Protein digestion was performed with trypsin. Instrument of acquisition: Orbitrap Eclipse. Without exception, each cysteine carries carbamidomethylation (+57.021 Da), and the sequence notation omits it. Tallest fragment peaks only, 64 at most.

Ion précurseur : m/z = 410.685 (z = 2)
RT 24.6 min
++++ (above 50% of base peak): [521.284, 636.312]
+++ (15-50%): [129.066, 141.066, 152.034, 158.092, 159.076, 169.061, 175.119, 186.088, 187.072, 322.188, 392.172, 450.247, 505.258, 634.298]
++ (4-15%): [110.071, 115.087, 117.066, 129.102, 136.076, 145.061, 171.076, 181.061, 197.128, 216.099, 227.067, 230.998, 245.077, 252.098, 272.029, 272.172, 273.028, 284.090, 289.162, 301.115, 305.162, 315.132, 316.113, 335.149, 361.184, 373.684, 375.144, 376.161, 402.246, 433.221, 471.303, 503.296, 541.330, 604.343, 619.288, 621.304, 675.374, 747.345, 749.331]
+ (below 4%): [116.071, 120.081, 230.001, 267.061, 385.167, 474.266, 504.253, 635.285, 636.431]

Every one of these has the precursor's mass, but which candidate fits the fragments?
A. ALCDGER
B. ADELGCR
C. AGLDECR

B, ADELGCR. b and y ions matched: 3 for A, 8 for B and 4 for C.

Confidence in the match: secure
Ions assigned: 158.092 y(1)-NH3; 159.076 a(2); 169.061 b(2)-H2O; 175.119 y(1); 187.072 b(2); 316.113 b(3); 335.149 y(2); 375.144 y(3)-NH3; 392.172 y(3); 505.258 y(4); 634.298 y(5); 749.331 y(6)
Probable second peptide in the scan: SGATTLGGR, 2+, precursor 410.22. Ions: 145.061 b(2); 216.099 b(3); 289.162 y(3); 402.246 y(4); 503.296 y(5); 604.343 y(6); 675.374 y(7)